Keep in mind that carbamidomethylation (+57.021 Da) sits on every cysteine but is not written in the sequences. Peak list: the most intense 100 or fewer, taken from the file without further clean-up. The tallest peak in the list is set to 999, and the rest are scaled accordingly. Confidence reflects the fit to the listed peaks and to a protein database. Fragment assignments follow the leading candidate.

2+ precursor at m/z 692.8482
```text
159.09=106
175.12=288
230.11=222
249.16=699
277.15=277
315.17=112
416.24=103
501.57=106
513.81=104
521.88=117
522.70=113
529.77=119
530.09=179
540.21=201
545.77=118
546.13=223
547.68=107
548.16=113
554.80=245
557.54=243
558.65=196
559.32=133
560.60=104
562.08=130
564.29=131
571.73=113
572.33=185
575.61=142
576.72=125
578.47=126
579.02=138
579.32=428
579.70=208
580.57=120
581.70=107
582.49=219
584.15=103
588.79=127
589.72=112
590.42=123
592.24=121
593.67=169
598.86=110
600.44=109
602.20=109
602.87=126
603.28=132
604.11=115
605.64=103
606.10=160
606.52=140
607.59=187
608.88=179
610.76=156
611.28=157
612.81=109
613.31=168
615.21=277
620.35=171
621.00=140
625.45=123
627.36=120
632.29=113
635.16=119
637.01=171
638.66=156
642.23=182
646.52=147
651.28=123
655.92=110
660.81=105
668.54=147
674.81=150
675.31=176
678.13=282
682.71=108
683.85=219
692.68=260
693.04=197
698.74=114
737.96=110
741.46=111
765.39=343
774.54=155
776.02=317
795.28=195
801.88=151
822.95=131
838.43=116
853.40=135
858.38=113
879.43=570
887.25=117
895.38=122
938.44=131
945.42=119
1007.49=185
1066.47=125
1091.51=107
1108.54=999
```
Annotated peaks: y1 +R (175.12); y4 +YQL (579.32); y6 +GE (765.39); y7 +N (879.43); y8 +Q (1007.49); y9 +T (1108.54); b2 +YI (277.15); y9-17 (1091.51); y9-18(2+) (545.77); b5-17 (603.28); a2 (249.16)
Sequences that fit:
* YITQNGEYQLR: confident, 99%
Modified residues: none
Molecular formula: C61H93N17O20
Error: +2.6 ppm
Matched intensity: 24%
Bond coverage: 6 of 10
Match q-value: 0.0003
Neutral mass: 1383.682 Da

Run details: Origin (species): Toxoplasma gondii ME49. Sample details: extract: streptavidin enrichment of biotinylated proteins, in-gel tryptic digest. The proteins underwent trypsin digestion.